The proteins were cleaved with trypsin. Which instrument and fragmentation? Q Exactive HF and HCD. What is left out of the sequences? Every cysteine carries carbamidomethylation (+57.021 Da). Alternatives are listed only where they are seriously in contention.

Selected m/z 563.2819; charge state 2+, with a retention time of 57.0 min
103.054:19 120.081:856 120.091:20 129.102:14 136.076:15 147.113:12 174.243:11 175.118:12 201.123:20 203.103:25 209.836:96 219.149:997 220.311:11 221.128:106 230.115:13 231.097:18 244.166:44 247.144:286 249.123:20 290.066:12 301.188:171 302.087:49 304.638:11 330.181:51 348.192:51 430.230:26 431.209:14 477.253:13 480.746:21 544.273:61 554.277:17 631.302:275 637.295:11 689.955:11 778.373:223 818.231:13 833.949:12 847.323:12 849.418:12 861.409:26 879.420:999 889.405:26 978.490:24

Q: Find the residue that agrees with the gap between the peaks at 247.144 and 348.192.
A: Gap of 101.048 observed, consistent with residue mass 101.048 for threonine (T).

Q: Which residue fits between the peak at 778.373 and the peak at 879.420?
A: Difference 101.047, in line with threonine (T) (residue mass 101.048).

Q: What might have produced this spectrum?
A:
  FVTFSNEGPK [firm]

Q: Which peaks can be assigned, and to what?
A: y1 147.113 | y2 244.166 | y3 301.188 | y4 430.230 | y5 544.273 | y6 631.302 | y7 778.373 | y8 879.420 | y9 978.490 | b2 247.144 | b3 348.192 | y1-18 129.102 | y8-18 861.409 | y8-18^2 431.209 | y9-18^2 480.746 | b3-18 330.181 | b4-18 477.253 | a2 219.149 | parent-18^2 554.277 | internal-VT 201.123 | internal-TF-28 221.128 | internal-TF 249.123 | immonium F 120.081